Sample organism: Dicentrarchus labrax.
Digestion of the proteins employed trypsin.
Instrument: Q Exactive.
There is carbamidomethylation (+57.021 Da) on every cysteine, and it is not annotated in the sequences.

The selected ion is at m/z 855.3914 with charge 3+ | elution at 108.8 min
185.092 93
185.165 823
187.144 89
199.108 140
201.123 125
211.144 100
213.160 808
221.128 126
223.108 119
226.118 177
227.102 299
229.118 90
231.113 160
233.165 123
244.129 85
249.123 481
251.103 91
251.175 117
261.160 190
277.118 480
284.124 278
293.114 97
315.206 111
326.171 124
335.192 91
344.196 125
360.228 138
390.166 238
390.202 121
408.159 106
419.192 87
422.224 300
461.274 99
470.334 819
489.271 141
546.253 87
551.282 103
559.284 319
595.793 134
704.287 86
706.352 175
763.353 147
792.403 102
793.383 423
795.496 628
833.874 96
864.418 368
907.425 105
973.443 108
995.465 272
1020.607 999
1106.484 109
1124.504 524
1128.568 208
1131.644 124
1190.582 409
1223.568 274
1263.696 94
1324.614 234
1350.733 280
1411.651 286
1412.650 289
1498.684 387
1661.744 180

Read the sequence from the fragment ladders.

In neutral form, the 3+ precursor at m/z 855.3914 has a mass of 2563.152 Da.

The y ions, taken from the C-terminus, build up from water plus a proton (19.018):
y(n) 335.192: +316.174 = residues not identified by this step
y(n) 422.224: +87.032 = S
y(n) 559.284: +137.060 = H
y(n) 706.352: +147.068 = F
y(n) 793.383: +87.031 = S
y(n) 864.418: +71.035 = A
y(n) 995.465: +131.047 = M
y(n) 1124.504: +129.039 = E
y(n) 1223.568: +99.064 = V
y(n) 1324.614: +101.046 = T
y(n) 1411.651: +87.037 = S
y(n) 1498.684: +87.033 = S
y(n) 1661.744: +163.060 = Y
From: last y ion; to: whole peptide (MH+); difference: 902.42 = residues not identified by this step

b series, read from the N-terminus, beginning at a proton (1.007):
b2 213.160: +212.153 = a gap that could be L/I + V
b3 360.228: +147.068 = F
b4 489.271: +129.043 = E

From b 489.271, y 1661.744 and the neutral mass: 414.15 = residues not identified by this step

So far the sequence reads (212.153 Da)FE(414.15 Da)YSSTVEMASFHS(316.174 Da), with masses in place of the unread parts.

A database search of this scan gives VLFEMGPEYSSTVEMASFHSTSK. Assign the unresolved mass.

VL weighs 212.152, for the gap of 212.153.
MGPE weighs 414.157, for the gap of 414.15.
TSK weighs 316.175, for the gap of 316.174.
Calculated mass 2563.161 Da; observed 2563.152 Da.

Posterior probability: 99%
Matched peaks:
- a2, 185.165
- b2, 213.160
- internal GPE, 284.124
- y3, 335.192
- b3, 360.228
- internal PEY, 390.166
- internal LFE, 390.202
- internal FEM, 408.159
- y4, 422.224
- a4, 461.274
- b4, 489.271
- y5, 559.284
- y6, 706.352
- y7, 793.383
- y8, 864.418
- y9, 995.465
- y10-H2O, 1106.484
- y10, 1124.504
- y11, 1223.568
- y12, 1324.614
- y13, 1411.651
- y13 M+1, 1412.650
- y14, 1498.684
- y15, 1661.744